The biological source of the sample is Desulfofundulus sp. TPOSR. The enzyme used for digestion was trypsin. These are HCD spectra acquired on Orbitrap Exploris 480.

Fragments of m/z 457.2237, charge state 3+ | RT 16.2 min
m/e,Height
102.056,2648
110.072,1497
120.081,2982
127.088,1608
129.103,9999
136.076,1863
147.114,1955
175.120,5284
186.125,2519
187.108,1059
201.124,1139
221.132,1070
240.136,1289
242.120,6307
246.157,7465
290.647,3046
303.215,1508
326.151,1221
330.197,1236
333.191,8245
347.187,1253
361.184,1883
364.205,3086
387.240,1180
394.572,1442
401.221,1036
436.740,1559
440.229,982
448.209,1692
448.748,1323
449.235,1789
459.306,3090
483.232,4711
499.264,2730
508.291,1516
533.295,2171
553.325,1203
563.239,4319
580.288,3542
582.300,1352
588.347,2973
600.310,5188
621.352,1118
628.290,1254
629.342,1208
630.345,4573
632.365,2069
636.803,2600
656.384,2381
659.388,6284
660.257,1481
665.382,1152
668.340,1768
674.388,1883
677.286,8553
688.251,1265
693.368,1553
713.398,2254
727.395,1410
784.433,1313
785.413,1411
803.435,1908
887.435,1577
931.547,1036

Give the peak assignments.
{"y6": 677.286, "y2": 246.157, "b4++": 242.120, "y1": 175.120, "b4": 483.232, "y5": 563.239, "b5": 580.288, "b5++": 290.647, "y11++": 636.803, "y3": 361.184, "y8": 887.435, "b6": 693.368, "y6-NH3": 660.257, "y11-NH3++": 628.290, "b6++": 347.187}

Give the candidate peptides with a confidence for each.
PNRDPLNDSDAR
Match confidence: firm

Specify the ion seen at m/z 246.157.
For m/z 246.157, the assignment is y2: the last 2 residues (AR), charge 1+.

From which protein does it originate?
CRISPR-associated protein, Csh2 family (SAMN02745219_03416, A0A1M6MEL9, Desulfofundulus thermosubterraneus), residues 19 to 30.

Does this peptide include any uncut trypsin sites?
The peptide has 1, after R3.

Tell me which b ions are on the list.
b4, b5 and b6.